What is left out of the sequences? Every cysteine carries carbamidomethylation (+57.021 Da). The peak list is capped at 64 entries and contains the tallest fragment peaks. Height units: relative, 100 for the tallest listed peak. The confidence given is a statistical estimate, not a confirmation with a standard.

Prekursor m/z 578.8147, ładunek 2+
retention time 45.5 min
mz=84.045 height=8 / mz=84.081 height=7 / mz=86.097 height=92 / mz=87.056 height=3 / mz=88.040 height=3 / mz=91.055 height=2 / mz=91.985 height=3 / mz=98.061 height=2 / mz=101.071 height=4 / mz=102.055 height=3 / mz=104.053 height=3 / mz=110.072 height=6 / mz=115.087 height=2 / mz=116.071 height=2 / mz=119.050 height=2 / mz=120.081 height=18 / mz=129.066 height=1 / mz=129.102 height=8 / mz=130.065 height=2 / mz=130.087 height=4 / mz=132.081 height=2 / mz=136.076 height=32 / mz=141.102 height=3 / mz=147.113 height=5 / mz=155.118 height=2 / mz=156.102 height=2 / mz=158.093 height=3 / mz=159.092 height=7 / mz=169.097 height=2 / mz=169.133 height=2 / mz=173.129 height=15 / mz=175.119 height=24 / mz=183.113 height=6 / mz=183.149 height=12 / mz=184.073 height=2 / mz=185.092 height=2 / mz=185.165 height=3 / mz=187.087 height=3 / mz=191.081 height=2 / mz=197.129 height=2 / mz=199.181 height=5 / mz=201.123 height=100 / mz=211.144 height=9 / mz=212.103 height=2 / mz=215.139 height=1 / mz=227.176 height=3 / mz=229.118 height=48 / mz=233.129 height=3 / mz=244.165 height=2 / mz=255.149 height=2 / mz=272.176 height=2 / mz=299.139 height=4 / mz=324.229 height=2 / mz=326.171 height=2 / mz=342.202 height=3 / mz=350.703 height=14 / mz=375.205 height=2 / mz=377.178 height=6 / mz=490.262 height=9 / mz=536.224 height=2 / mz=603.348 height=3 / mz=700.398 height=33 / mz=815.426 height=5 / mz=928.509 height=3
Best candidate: DLLDPIISDR
P(correct): 99%
Mods: none
Elemental formula: C50H85N13O18
Error: +1.1 ppm
Intensity explained: 66%
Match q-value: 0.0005
Residues whose order the peaks leave open: D1-L2, S8-D9
Peak labels: a2 = 201.123, imm. L/I = 86.097, b2 = 229.118, y6 = 700.398, y1 = 175.119, y6++ = 350.703, internal PI-CO = 183.149, internal PI = 211.144, y4 = 490.262, y3 = 377.178, y7 = 815.426, internal LL-CO = 199.181, b3 = 342.202, y8 = 928.509, internal LL = 227.176, y5 = 603.348, a1 = 88.040, y1-NH3 = 158.093, internal LDP = 326.171, internal PII = 324.229

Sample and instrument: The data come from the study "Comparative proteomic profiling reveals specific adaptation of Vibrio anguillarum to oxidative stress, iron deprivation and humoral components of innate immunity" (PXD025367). Conditions of this sample: organism: Vibrio anguillarum. Digestion protease: trypsin. The instrument was Q Exactive, and the fragmentation method was HCD.